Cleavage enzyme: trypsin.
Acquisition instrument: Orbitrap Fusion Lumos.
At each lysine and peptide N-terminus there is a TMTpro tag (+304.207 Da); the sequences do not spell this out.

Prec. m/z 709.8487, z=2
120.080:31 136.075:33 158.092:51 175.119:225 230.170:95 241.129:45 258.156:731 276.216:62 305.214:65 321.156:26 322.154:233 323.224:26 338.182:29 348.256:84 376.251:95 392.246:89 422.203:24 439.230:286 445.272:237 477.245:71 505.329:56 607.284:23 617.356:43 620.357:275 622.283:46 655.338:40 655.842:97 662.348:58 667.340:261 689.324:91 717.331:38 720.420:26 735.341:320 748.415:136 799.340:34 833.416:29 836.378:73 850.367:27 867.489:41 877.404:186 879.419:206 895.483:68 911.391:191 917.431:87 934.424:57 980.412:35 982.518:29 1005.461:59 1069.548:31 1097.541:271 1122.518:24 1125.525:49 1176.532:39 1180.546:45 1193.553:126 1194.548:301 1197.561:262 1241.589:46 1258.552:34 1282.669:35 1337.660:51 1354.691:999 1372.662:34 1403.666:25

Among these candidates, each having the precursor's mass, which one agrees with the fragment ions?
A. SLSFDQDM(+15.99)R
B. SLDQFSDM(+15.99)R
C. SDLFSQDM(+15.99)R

Best fit: B
Matched ions (b and y): 6 for A, 10 for B and 7 for C.

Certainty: 99%
Peak annotations: 120.08 [imm F] | 158.09 [y1-17] | 175.12 [y1] | 258.16 [y2-64] | 305.21 [intact tag] | 322.15 [y2] | 392.25 [b1] | 505.33 [b2] | 607.28 [y5-64] | 620.36 [b3] | 720.42 [a4] | 735.34 [y6-64] | 748.42 [b4] | 799.34 [y6] | 850.37 [y7-64] | 867.49 [a5] | 895.48 [b5] | 982.52 [b6] | 1069.55 [a7] | 1097.54 [b7]